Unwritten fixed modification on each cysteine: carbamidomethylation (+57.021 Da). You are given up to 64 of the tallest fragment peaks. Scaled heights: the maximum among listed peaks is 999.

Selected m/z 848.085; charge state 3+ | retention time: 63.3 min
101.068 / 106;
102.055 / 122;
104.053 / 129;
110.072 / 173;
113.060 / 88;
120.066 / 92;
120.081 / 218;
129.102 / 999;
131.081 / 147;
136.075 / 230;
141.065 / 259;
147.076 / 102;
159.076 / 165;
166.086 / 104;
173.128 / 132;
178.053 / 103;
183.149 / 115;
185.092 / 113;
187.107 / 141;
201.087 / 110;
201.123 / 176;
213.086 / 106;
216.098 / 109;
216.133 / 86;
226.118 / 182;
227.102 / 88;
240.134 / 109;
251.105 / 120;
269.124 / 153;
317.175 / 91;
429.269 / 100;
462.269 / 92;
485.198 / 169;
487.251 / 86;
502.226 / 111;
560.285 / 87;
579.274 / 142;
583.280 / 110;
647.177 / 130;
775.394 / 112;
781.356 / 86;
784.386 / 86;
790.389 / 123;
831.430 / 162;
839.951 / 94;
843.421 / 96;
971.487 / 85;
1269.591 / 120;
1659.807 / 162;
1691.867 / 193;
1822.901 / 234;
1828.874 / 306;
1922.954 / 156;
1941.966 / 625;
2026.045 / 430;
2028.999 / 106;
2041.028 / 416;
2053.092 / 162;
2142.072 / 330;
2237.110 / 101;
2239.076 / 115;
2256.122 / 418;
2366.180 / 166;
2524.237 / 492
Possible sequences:
- GTQNTVICSKLASKCLAMKAEMT (0.99)
Mods: only the fixed ones | Monoisotopic mass: 2541.2423 Da | Backbone bonds with an ion: 11 of 22 | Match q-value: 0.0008 | From protein: Epithelial cell adhesion molecule (Epcam, Q99JW5) | Position in protein: 52-74 | Precursor neutral mass: 2541.233 Da | Order not shown by the fragments: G1-T2, C8-A12, S13-L16, A17-M18, K19-E21
Fragment ions: y1-H2O 102.055 | imm M 104.053 | y1 120.066 | a2 131.081 | b2-H2O 141.065 | b2 159.076 | y2 251.105 | b3-H2O 269.124 | b5-NH3 485.198 | b5 502.226 | y5 579.274 | b6-H2O 583.280 | y7 781.356 | y17++ 971.487 | y11 1269.591 | y16 1828.874 | y17 1941.966 | y18 2041.028 | y19 2142.072 | y20-NH3 2239.076 | y20 2256.122 | y21-H2O 2366.180

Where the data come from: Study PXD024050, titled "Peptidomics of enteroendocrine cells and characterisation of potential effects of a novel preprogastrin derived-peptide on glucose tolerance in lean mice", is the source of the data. The sample material stems from Mus musculus. Proteolytic digestion was not part of the sample preparation. The measurements were made on Q Exactive.